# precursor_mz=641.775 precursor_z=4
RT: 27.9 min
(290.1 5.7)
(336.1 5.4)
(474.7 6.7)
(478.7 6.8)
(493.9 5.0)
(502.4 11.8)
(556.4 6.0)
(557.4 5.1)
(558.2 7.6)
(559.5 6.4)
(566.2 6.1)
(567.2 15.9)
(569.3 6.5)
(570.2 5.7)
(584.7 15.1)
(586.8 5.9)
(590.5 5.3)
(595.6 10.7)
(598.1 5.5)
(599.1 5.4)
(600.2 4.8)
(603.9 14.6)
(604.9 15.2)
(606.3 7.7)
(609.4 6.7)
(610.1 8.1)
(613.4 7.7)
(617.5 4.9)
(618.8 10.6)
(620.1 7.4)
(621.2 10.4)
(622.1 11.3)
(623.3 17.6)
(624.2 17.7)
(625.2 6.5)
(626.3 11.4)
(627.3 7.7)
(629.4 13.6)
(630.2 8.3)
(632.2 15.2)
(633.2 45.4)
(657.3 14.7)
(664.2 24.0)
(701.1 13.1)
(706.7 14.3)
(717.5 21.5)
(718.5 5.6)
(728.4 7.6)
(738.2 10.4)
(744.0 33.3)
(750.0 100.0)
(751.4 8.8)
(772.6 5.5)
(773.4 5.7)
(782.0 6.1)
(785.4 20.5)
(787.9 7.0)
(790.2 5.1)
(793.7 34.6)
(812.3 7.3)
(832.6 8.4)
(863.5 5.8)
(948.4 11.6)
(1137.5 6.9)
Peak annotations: 751.4: y7, 595.6: y11++, 717.5: y13++ +PM[Oxidation], 567.2: y15+++ +HQ, 664.2: y17+++ +YQ, 706.7: y18+++ +Q, 750.0: y19+++ +E, 793.7: y20+++ +M, 738.2: b5, 558.2: b4-NH3, 290.1: a2, 502.4: b7++ or y9++
Putative IDs:
- WMEQYQHQPM[Oxidation]ADDHGYDAVAR - 0.98
Modified residues: oxidation on M10
Formula: C110H154N32O36S2
Monoisotopic mass: 2563.0645 Da
Backbone bonds with an ion: 9 of 20
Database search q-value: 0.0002
Order not shown by the fragments: H7-Q8, P9-M10, A11-H14, G15-R21

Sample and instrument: Conditions of this sample: run type: standard; material: synthetic tryptic peptide pool. Fragmentation by CID; spectra measured on Orbitrap Fusion ETD. The fragment scans are low resolution (about ±0.5 m/z). These are synthetic peptides, not a digest.